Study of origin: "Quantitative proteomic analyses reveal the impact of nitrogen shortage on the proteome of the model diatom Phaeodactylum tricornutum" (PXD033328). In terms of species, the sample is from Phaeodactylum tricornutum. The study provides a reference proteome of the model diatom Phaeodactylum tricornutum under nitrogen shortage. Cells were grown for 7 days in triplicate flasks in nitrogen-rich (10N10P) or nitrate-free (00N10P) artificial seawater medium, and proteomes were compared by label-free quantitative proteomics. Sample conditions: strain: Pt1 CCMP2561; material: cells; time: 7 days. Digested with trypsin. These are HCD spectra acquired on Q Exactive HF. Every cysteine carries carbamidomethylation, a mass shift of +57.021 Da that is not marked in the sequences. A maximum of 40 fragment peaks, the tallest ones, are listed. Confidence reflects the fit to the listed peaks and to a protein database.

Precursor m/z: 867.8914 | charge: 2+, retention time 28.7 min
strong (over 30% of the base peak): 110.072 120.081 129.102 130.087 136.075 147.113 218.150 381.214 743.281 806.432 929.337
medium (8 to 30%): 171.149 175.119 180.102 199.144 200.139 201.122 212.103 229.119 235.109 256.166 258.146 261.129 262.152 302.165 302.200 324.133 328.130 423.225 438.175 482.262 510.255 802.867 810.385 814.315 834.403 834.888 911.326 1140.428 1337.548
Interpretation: DDFNGGHADPNLTYAK
Match probability: 99%
Other contenders: none
Modifications: none
Molecular formula: C75H107N21O27
Explained intensity: 76%
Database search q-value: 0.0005
Precursor neutral mass: 1733.768 Da
Order not fixed by the main ion series: D2-H7, P10-N11
Fragment assignments:
120.081  imm F
147.113  y1
129.102  y1-H2O
136.075  imm Y
806.432  y7
218.150  y2
130.087  y1-NH3
110.072  imm H
381.214  y3
929.337  b9
743.281  b7
814.315  b8
1140.428  b11
482.262  y4
200.139  y2-H2O
1337.548  b13-NH3
201.122  y2-NH3
810.385  y15++
911.326  b9-H2O
235.109  int YA
212.103  int PN
324.133  int HAD